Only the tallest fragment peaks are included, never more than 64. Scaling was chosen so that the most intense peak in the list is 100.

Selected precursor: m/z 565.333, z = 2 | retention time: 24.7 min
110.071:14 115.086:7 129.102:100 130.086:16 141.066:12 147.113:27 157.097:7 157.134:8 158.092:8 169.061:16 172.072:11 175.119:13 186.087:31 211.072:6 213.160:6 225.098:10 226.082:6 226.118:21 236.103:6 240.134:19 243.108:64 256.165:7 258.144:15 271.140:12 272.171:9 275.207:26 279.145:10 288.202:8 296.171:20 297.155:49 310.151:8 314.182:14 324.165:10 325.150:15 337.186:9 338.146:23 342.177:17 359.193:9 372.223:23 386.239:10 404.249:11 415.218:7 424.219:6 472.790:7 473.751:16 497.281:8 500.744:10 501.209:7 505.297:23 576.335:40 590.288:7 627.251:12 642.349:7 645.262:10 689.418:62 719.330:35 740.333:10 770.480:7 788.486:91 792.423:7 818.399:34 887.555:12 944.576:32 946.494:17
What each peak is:
y1+ +K	147.113
y2+ +K	275.207
y3+ +E	404.249
y4+ +T	505.297
y5+ +A	576.335
y6+ +L	689.418
y7+ +V	788.486
y8+ +V	887.555
y9+ +G	944.576
y9++	472.790
b2+ +AN	186.087
b3+ +G	243.108
b4+ +V	342.177
y1-H2O+	129.102
y1-NH3+	130.086
y3-H2O+	386.239
y7-H2O+	770.480
b2-NH3+	169.061
b3-H2O+	225.098
b3-NH3+	226.082
b4-H2O+	324.165
b4-NH3+	325.150
b5-NH3+	424.219
a2+	158.092
a4+	314.182
internal GV	157.097
internal NG	172.072
internal VL	213.160
internal EK-H2O	240.134
internal GVV	256.165
internal EK	258.144
internal NGV	271.140
internal TEK	359.193
internal LATE	415.218
Interpretation: ANGVVLATEKK
Confidence in the match: 0.99
PTMs: none
Formula: C49H88N14O16
Monoisotopic mass: 1128.6503 Da
Backbone bonds with an ion: 9 of 10
Protein: Proteasome subunit alpha type-2 (PSMA2, P25787)
Location: 41-51
Species: Homo sapiens
Residues the ladder does not order: A1-N2

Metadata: Derived from Homo sapiens. MS/MS fragmentation: HCD.